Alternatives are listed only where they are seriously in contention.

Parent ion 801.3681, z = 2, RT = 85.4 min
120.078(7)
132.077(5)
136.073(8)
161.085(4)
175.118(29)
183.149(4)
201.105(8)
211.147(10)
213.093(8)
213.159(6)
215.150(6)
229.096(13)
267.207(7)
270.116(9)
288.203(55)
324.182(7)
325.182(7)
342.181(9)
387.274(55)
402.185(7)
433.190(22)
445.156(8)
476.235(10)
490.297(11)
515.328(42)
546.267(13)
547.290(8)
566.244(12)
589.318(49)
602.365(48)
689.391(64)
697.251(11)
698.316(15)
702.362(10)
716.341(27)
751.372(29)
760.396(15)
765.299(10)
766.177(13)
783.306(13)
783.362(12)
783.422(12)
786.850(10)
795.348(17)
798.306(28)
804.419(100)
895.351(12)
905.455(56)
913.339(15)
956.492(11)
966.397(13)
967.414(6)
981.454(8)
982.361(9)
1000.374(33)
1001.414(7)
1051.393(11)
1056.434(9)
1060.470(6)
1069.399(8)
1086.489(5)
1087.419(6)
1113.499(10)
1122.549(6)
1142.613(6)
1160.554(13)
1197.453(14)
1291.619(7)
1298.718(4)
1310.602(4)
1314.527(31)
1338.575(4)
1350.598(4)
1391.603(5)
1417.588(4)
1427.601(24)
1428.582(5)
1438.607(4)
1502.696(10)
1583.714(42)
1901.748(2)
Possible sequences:
#1 LPMFGC[Trioxidation]TDSSQVLR, probability 0.85
Monoisotopic mass: 1600.7225 Da; Bond coverage: 12 of 13; Observed mass: 1600.722 Da
Ion assignments: 120.08 imm F; 175.12 y1; 183.15 a2; 211.15 b2; 213.16 VL internal; 288.20 y2; 342.18 b3; 387.27 y3; 433.19 PMFG internal; 515.33 y4; 546.27 b5; 602.37 y5; 689.39 y6; 798.31 b7; 804.42 y7; 905.46 y8; 913.34 b8; 982.36 b9-H2O; 1000.37 b9; 1069.40 b10-H2O; 1087.42 b10; 1113.50 y10; 1197.45 b11-H2O; 1314.53 b12; 1391.60 y12; 1427.60 b13

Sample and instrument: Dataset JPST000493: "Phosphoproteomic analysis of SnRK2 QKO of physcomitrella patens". Peptides were generated by digestion with trypsin. Instrument | TripleTOF 5600.